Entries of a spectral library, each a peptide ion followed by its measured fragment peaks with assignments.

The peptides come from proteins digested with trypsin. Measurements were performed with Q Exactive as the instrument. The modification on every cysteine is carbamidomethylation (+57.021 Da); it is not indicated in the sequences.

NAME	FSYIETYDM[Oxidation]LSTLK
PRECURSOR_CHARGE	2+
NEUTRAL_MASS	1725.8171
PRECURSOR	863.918
Mass,I(rel),assignment
119.050,3,
120.081,20,imm(F)
129.103,3,y1-H2O
130.087,2,y1-NH3
136.076,100,imm(Y)
147.113,5,y1
162.092,2,
200.139,3,
207.113,7,a2
217.098,7,b2-H2O
223.108,5,SY-CO internal
235.108,8,b2
243.133,3,IE internal
249.160,14,YI-CO internal
251.102,5,SY internal
260.197,3,y2
263.070,3,DM[Oxidation] internal
277.154,4,YI internal
361.246,5,y3
376.153,3,DM[Oxidation]L internal
380.161,22,b3-H2O
398.172,5,b3
426.134,2,YDM[Oxidation] internal
448.277,10,y4
558.304,3,
561.364,4,y5
644.400,5,y6-CH4SO
687.299,3,
759.426,3,y7-CH4SO
823.417,3,y7
922.486,5,y8-CH4SO
986.486,4,y8
1023.537,11,y9-CH4SO
1087.536,4,y9
1088.525,2,
1134.567,5,
1152.579,13,y10-CH4SO
1216.565,9,y10
1265.656,6,y11-CH4SO
1329.646,3,y11
Reliability: firm